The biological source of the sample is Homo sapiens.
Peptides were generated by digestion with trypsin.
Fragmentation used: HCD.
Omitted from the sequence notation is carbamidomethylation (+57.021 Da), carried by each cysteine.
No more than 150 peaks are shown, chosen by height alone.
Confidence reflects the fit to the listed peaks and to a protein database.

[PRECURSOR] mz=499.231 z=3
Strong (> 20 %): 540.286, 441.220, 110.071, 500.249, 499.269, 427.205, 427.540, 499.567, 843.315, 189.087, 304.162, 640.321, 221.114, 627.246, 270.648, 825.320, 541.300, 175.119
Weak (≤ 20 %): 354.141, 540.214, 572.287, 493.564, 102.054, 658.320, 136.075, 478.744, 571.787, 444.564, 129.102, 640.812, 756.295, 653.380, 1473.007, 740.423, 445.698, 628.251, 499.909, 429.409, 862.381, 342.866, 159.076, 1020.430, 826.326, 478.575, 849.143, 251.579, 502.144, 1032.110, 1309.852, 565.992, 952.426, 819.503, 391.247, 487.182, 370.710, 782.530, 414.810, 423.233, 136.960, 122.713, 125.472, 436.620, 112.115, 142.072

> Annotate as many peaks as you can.
175.12,y1
304.16,y2
441.22,y3
221.11,y3^2+
540.29,y4
270.65,y4^2+
653.38,y5
370.71,y6^2+
478.74,y8^2+
571.79,y10^2+
427.21,y11^3+
354.14,b3
540.21,b5
627.25,b6
756.30,b7
843.32,b8
189.09,a2
493.56,parent-NH3^3+
102.05,immonium E
110.07,immonium H
427.54,y11^3+ iso1
572.29,y10^2+ iso1
628.25,b6 iso1

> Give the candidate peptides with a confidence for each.
SQ[Deamidated]HGESESIVHER
Certainty: 99%